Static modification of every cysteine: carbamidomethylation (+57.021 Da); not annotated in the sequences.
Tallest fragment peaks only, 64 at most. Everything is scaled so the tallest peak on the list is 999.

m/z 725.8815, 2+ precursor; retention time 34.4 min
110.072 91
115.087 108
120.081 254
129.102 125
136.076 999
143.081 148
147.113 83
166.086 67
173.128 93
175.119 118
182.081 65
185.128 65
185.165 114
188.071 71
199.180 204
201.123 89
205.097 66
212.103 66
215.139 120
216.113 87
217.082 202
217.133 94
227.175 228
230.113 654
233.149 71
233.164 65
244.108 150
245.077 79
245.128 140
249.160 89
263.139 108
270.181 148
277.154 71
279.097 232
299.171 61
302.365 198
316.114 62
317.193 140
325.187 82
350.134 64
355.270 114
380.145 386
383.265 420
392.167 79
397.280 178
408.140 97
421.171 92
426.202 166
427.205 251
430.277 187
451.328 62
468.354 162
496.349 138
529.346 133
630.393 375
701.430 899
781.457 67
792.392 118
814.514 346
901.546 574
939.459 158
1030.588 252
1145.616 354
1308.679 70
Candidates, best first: {"AAYDQ(deam)SIATVIAAR": "99%"}
Modifications: deamidation on Q5; Calculated mass: 1449.7464 Da; Error: +1.4 ppm; Bonds covered: 11 of 13; Neutral mass: 1449.748 Da; Stretches of unproven order: none
Assignments:
110.072 91 "?"
115.087 108 "a2"
120.081 254 "?"
129.102 125 "?"
136.076 999 "Imm-Y"
143.081 148 "b2"
147.113 83 "?"
166.086 67 "?"
173.128 93 "int(SI-CO)"
175.119 118 "y1"
182.081 65 "?"
185.128 65 "int(IA)"
185.165 114 "?"
188.071 71 "?"
199.180 204 "?"
201.123 89 "int(SI)"
205.097 66 "?"
212.103 66 "?"
215.139 120 "?"
216.113 87 "?"
217.082 202 "int(Q(deam)S)"
217.133 94 "?"
227.175 228 "?"
230.113 654 "?"
233.149 71 "?"
233.164 65 "?"
244.108 150 "?"
245.077 79 "int(DQ(deam))"
245.128 140 "?"
249.160 89 "?"
263.139 108 "?"
270.181 148 "?"
277.154 71 "?"
279.097 232 "int(YD)"
299.171 61 "?"
302.365 198 "?"
316.114 62 "?"
317.193 140 "y3"
325.187 82 "?"
350.134 64 "int(AYD)"
355.270 114 "?"
380.145 386 "?"
383.265 420 "?"
392.167 79 "?"
397.280 178 "?"
408.140 97 "int(YDQ(deam))"
421.171 92 "b4"
426.202 166 "?"
427.205 251 "?"
430.277 187 "y4"
451.328 62 "?"
468.354 162 "?"
496.349 138 "?"
529.346 133 "y5"
630.393 375 "y6"
701.430 899 "y7"
781.457 67 "?"
792.392 118 "?"
814.514 346 "y8"
901.546 574 "y9"
939.459 158 "?"
1030.588 252 "y10"
1145.616 354 "y11"
1308.679 70 "y12"

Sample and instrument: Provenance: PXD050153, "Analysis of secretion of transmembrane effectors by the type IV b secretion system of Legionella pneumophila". The sample was sourced from Legionella pneumophila. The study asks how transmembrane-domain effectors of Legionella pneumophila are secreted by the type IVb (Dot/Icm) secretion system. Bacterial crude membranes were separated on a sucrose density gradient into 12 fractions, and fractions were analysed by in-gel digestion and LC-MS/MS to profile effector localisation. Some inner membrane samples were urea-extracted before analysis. The protease used was trypsin. Instrument: Q Exactive, HCD.